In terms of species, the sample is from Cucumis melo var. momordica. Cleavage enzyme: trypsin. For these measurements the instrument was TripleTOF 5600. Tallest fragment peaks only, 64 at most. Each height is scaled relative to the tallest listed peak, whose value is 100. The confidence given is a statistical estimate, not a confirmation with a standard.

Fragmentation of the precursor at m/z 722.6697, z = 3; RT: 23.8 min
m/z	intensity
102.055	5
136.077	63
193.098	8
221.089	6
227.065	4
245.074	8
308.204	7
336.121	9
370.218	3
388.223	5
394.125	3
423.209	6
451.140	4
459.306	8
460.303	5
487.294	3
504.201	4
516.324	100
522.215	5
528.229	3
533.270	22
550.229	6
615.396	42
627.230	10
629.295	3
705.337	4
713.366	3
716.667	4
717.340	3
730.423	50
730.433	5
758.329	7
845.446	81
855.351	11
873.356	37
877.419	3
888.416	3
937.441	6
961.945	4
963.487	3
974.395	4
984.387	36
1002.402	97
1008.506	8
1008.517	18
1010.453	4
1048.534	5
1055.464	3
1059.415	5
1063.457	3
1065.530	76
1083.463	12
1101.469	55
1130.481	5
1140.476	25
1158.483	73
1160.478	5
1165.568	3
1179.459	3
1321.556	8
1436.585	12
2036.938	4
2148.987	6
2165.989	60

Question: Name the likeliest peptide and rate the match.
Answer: EDEDRLDEVGYDDVGGVRK
Confidence: 99%

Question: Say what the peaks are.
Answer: 102.055 (a1) | 136.077 (Imm-Y) | 227.065 (b2-H2O) | 245.074 (b2) | 308.204 (y6++) | 336.121 (internal GYD) | 370.218 (internal GGVR) | 394.125 (internal YDD) | 459.306 (y4) | 516.324 (y5) | 533.270 (y10++) | 615.396 (y6) | 627.230 (b5-H2O) | 716.667 (prec-H2O+++) | 730.423 (y7) | 758.329 (b6) | 845.446 (y8) | 855.351 (b7-H2O) | 873.356 (b7) | 888.416 (y16-NH3++) | 984.387 (b8-H2O) | 1002.402 (b8) | 1008.506 (y9) | 1010.453 (b18++) | 1065.530 (y10) | 1083.463 (b9-H2O) | 1101.469 (b9) | 1140.476 (b10-H2O) | 1158.483 (b10) | 1321.556 (b11) | 1436.585 (b12) | 2036.938 (y18) | 2165.989 (prec)

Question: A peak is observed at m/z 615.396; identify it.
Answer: Peak m/z 615.396 -> y6: the last 6 residues (VGGVRK), charge 1+.

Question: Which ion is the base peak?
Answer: Ion y5 is the peak at m/z 516.324: the last 5 residues (GGVRK), charge 1+.

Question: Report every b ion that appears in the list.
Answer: b2, b6, b7, b8, b9, b10, b11, b12 and b18.

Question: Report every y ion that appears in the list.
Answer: y4, y5, y6, y7, y8, y9, y10 and y18.